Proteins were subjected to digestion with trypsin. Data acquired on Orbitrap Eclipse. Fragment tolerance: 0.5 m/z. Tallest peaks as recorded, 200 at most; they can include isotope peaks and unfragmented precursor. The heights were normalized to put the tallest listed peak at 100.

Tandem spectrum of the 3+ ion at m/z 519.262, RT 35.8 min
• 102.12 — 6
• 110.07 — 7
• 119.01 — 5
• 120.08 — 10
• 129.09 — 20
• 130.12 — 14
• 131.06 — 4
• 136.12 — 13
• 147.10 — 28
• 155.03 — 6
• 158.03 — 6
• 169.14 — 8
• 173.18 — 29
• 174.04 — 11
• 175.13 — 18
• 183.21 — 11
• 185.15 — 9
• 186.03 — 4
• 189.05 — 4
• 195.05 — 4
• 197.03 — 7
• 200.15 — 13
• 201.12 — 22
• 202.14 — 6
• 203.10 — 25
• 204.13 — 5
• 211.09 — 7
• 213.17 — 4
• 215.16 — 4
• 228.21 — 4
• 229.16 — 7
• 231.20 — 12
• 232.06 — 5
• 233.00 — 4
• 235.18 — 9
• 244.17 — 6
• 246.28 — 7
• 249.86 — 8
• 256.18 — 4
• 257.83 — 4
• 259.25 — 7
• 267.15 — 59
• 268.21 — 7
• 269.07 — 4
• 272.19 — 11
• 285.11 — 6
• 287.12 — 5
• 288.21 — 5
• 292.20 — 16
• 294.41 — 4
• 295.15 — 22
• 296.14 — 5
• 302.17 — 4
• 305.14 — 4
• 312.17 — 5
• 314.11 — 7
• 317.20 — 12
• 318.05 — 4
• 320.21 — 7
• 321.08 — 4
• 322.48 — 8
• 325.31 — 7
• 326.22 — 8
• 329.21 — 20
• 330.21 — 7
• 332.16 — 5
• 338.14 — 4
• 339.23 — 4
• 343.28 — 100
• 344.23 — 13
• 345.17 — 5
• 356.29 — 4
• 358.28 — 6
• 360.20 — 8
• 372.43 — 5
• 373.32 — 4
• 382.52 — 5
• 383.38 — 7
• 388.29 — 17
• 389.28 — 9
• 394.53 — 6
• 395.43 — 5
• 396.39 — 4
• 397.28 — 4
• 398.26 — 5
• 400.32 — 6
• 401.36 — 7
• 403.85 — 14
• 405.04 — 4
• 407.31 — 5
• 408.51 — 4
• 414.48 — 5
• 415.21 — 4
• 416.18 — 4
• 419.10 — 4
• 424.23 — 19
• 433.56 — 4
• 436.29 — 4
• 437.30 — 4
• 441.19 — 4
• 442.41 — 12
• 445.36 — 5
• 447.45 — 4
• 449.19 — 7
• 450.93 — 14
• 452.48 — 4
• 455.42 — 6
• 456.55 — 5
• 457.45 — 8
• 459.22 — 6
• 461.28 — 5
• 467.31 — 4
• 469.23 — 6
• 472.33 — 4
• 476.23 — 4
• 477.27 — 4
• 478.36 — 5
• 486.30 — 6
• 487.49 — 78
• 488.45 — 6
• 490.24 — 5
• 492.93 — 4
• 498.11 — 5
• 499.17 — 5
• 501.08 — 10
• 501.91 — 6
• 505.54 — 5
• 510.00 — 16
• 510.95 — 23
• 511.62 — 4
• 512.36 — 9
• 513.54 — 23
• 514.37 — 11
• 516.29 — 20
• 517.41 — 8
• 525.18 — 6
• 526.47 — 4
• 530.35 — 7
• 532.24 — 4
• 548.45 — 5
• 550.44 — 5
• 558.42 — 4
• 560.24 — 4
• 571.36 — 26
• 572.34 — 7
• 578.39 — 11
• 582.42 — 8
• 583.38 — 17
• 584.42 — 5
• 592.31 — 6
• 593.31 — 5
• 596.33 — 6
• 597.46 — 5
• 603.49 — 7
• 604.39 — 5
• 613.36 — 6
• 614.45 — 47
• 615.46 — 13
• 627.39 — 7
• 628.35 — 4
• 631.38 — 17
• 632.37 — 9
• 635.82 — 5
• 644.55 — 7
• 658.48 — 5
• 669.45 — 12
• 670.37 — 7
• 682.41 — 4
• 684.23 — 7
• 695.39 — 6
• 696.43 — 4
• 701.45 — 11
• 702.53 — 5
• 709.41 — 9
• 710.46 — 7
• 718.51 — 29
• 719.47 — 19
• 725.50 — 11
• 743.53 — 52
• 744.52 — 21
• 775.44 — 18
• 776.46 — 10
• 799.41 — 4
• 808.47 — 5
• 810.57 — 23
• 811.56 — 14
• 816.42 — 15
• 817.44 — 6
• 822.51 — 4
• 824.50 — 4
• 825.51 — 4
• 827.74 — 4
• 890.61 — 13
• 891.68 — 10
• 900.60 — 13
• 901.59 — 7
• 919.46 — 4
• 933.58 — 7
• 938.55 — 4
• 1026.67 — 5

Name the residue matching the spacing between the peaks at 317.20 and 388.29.
They sit 71.09 apart, and that matches alanine (A) (residue mass 71.04).

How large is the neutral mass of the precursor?
(m/z − 1.00728) × 3 = 1554.764 Da.

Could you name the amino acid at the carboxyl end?
Residue: arginine (R).

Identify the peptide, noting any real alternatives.
SLAEEPLDGQQAAAR
Conf.: 0.99

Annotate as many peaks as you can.
- y1, 175.13
- y3, 317.20
- y4, 388.29
- y5, 516.29
- y7, 701.45
- y8, 816.42
- y11(2+), 578.39
- b2, 201.12
- b3, 272.19
- b2-H2O, 183.21
- a2, 173.18
- y5 iso1, 517.41
- y7 iso1, 702.53
- y8 iso1, 817.44

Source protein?
Transmembrane protein (TGME49_258870, S8F787), residues 465 to 479.

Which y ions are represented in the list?
y1, y3, y4, y5, y7, y8 and y11.

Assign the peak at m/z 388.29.
The peak at m/z 388.29 comes from y4, that is, the last 4 residues (AAAR), charge 1+.

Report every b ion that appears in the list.
b2 and b3.